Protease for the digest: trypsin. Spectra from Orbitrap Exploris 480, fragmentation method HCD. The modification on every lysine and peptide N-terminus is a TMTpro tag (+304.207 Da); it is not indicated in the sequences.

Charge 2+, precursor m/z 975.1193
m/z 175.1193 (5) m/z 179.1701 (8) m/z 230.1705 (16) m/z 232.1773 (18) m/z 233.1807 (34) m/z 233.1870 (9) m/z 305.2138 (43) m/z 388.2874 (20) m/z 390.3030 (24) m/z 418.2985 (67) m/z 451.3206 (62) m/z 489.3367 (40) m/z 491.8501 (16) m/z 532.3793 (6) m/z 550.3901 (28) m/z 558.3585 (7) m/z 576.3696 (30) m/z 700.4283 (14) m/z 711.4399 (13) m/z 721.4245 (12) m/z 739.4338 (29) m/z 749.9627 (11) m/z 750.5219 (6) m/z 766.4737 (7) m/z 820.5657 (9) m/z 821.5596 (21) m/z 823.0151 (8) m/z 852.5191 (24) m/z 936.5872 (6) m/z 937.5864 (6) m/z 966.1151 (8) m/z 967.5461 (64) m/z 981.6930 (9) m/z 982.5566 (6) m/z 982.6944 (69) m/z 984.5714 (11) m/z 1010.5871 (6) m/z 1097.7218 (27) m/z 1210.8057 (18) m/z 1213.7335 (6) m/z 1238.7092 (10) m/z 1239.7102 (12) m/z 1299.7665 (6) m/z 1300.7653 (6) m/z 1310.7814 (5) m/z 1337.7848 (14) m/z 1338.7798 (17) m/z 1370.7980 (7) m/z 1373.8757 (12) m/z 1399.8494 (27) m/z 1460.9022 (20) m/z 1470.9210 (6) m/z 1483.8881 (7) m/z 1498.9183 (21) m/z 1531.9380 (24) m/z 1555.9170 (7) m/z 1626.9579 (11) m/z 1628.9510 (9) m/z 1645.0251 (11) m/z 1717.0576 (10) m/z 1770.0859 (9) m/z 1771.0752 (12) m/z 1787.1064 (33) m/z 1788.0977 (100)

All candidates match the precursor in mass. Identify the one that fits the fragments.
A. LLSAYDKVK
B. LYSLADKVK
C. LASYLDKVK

C; LASYLDKVK.

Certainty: 0.99
Assigned peaks: {"451.3206": "y1", "550.3901": "y2", "982.6944": "y3", "1097.7218": "y4", "1210.8057": "y5", "1373.8757": "y6", "1460.9022": "y7", "1531.9380": "y8", "766.4737": "y8^2", "418.2985": "b1", "489.3367": "b2", "576.3696": "b3", "739.4338": "b4", "852.5191": "b5", "967.5461": "b6", "1399.8494": "b7", "700.4283": "b7^2", "1498.9183": "b8", "749.9627": "b8^2", "532.3793": "y2-H2O", "558.3585": "b3-H2O", "721.4245": "b4-H2O", "390.3030": "a1", "711.4399": "a4", "1470.9210": "a8", "966.1151": "precursor-H2O^2", "305.2138": "whole tag"}